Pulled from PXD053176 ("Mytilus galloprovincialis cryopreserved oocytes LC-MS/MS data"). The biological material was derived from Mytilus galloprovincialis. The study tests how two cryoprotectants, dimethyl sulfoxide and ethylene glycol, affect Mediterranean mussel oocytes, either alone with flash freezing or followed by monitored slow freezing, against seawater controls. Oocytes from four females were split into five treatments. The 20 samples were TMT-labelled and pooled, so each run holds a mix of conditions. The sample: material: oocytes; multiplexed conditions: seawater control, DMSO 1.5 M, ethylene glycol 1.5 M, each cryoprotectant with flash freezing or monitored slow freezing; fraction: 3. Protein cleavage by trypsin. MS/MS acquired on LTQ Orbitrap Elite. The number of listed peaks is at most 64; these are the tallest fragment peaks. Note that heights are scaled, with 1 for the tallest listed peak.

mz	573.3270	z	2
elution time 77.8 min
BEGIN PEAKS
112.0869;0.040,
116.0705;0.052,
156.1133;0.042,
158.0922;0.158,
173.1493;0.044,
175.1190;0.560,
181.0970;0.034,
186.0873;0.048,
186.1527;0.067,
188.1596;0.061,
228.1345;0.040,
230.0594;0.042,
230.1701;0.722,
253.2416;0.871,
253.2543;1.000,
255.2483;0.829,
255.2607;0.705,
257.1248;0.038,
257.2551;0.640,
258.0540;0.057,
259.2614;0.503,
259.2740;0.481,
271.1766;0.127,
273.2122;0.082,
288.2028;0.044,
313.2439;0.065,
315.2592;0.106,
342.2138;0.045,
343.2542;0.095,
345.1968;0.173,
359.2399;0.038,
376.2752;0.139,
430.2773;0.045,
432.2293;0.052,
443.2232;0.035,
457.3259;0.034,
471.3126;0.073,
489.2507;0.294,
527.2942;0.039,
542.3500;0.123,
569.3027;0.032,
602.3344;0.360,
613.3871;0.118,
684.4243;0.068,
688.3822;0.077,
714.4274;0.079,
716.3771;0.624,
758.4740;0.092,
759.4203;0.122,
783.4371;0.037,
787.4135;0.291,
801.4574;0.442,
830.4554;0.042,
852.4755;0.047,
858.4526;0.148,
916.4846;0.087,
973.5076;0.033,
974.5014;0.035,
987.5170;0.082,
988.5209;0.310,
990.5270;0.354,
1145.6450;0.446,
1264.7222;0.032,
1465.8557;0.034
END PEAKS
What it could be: {"[+229.1629]-DSGLNAALR": "99%"}
Monoisotopic mass: 1144.6403 Da; Bond coverage: 8 of 8; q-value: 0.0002; Species: Mytilus galloprovincialis; Order not shown by the fragments: none
Peaks accounted for: [(230.1701, "whole tag"), (716.3771, "b_5"), (175.1190, "y_1"), (1145.6450, "prec"), (801.4574, "y_8"), (602.3344, "b_4"), (489.2507, "b_3"), (787.4135, "b_6"), (345.1968, "b_1"), (158.0922, "y_1-NH3"), (858.4526, "b_7"), (271.1766, "y_2-NH3"), (759.4203, "a_6"), (714.4274, "y_7"), (688.3822, "a_5"), (432.2293, "b_2"), (430.2773, "y_4"), (342.2138, "y_3-NH3"), (288.2028, "y_2"), (830.4554, "a_7"), (112.0869, "Imm-R-NH3"), (527.2942, "y_5-NH3"), (359.2399, "y_3"), (257.1248, "int(NAA)")]